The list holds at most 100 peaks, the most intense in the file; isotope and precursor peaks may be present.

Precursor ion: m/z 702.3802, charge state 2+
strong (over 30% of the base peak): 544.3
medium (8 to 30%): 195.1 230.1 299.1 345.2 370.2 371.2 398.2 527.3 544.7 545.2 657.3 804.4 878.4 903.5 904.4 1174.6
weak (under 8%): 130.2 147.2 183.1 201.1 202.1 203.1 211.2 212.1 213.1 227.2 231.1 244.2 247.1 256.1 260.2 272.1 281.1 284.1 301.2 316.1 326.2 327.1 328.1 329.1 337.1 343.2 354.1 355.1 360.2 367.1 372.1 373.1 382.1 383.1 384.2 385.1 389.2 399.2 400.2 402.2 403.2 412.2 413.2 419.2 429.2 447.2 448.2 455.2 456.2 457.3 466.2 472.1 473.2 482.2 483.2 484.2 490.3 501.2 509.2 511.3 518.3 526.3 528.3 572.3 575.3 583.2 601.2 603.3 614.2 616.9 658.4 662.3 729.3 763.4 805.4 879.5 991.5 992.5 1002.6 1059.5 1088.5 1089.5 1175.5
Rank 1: TQN(+0.98)GVVFIPSNVK, probability 0.99
Mods: deamidation on N3
Molecular formula: C63H102N16O20
Mass error: +0.2 ppm
Intensity explained: 49%
Protein: Uncharacterized protein (Tery_4593, Q10W05)
Location: 41-53
Organism: Trichodesmium erythraeum
Measured neutral mass: 1402.746 Da
Ion assignments: 147.2 is y1 | 212.1 is b2-H2O | 230.1 is b2 | 327.1 is b3-H2O | 345.2 is b3 | 360.2 is y3 | 384.2 is b4-H2O | 402.2 is b4 | 403.2 is b4 13C | 429.2 is y4-H2O | 447.2 is y4 | 473.2 is a5 | 483.2 is b5-H2O | 501.2 is b5 | 526.3 is y5-H2O | 527.3 is y5-NH3 | 528.3 is y5-NH3 13C | 544.3 is y5 | 572.3 is a6 | 583.2 is b6-NH3 | 657.3 is y6 | 658.4 is y6 13C | 729.3 is b7-H2O | 804.4 is y7 | 805.4 is y7 13C | 903.5 is y8 | 904.4 is y8 13C | 1002.6 is y9 | 1059.5 is y10 | 1174.6 is y11 | 1175.5 is y11 13C

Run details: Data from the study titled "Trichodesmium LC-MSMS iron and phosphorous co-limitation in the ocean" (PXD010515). Origin (species): Trichodesmium erythraeum IMS101. Experimental condition: strain: IMS101. The protease here was trypsin. MS used: Orbitrap Fusion. Fragment masses are of low resolution, good to about 0.5 m/z.